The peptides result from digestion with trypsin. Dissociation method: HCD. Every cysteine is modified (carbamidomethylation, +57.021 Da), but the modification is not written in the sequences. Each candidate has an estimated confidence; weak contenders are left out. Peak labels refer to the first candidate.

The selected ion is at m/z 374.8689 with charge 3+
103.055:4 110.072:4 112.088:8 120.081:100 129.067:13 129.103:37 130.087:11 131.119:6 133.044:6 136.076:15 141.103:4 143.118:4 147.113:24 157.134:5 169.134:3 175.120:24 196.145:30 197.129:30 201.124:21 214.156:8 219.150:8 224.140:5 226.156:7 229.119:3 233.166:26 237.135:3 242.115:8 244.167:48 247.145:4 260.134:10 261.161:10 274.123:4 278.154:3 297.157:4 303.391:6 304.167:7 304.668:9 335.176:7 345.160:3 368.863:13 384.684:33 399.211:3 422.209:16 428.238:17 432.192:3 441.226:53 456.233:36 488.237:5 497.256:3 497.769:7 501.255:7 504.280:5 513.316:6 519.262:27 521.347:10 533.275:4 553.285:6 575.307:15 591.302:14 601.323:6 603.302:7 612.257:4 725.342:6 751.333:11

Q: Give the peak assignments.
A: 175.120: y1 +R, 304.668: y4^2 +YNR, 384.684: y5^2 +C, 441.226: y6^2 +L, 497.769: y7^2 +I, 428.238: y3-NH3, 591.302: y4-NH3, 751.333: y5-NH3, 224.140: b2-H2O, 497.256: b4-H2O, 214.156: a2, 368.863: prec-H2O^3, 112.088: immonium R-NH3, 133.044: immonium C(cam), 136.076: immonium Y

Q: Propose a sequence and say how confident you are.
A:
* QILCYNRR | 99%

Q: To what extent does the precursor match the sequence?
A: The error is +7.5 ppm, given a calculated m/z of 374.8661.

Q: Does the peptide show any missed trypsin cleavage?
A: Cleavage was missed after R7, for a total of 1.